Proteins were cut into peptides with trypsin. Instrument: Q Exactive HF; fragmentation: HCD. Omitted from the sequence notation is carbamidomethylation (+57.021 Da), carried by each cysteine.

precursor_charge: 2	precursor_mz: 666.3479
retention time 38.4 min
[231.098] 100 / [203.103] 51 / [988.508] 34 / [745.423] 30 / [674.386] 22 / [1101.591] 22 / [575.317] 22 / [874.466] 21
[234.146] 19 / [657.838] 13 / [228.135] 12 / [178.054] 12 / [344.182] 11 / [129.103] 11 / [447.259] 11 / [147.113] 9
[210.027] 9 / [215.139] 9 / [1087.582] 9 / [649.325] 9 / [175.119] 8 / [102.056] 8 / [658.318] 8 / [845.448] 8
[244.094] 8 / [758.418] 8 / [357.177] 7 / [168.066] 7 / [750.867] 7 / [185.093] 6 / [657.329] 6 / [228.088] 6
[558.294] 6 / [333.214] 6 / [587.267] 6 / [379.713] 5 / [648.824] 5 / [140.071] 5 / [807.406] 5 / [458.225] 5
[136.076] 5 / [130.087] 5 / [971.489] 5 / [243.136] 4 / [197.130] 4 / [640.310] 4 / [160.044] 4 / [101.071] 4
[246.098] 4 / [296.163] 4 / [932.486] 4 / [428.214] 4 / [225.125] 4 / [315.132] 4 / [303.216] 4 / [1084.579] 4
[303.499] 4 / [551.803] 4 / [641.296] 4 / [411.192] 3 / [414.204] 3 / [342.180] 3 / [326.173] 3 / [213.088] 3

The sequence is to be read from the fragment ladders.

Given a precursor m/z of 666.3479 and a charge of 2+, the neutral mass equals 1330.681 Da.

Reading the y ions from the C-terminus, with water plus a proton (19.018) as the start:
y1 147.113: +128.095 = K
y2 234.146: +87.033 = S
y3 333.214: +99.068 = V
y4 447.259: +114.045 = N
y5 575.317: +128.058 = Q
y6 674.386: +99.069 = V
y7 745.423: +71.037 = A
y8 874.466: +129.043 = E
y9 988.508: +114.042 = N
y10 1101.591: +113.083 = L/I
The last y ion falls 230.10 short of MH+, which corresponds to possibly E + T, or M + V (order not shown)

b-ion ladder, read starting at the N-terminus, from a single proton (1.007):
b2 231.098: +230.091 = possibly E + T, or M + V (order not shown)
b3 344.182: +113.084 = L/I
b4 458.225: +114.043 = N
b5 587.267: +129.042 = E

Combined: [gap 230.091]LNEAVQNVSK. These steps give only the mass of each gap. Leu and Ile weigh the same, so both are written L.

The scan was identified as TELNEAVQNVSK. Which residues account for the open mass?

230.091: TE, 230.090 by calculation
Its calculated mass is 1330.673 Da, and the precursor gives 1330.681.

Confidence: 99%
Matched peaks: imm Q at 101.071 | imm E at 102.056 | y1-18 at 129.103 | y1-17 at 130.087 | y1 at 147.113 | a2 at 203.103 | b2-18 at 213.088 | internal EL-28 at 215.139 | internal EL-18 at 225.125 | internal LN at 228.135 | b2 at 231.098 | y2 at 234.146 | internal EL at 243.136 | internal NE at 244.094 | internal NEA at 315.132 | b3-18 at 326.173 | y3 at 333.214 | internal VQN at 342.180 | b3 at 344.182 | internal ELN at 357.177 | internal LNEA at 428.214 | y4 at 447.259 | b4 at 458.225 | y5-17 at 558.294 | y5 at 575.317 | b5 at 587.267 | parent-17(2+) at 657.838 | y6 at 674.386 | y7 at 745.423 | y8 at 874.466 | y9-17 at 971.489 | y9 at 988.508 | y10 at 1101.591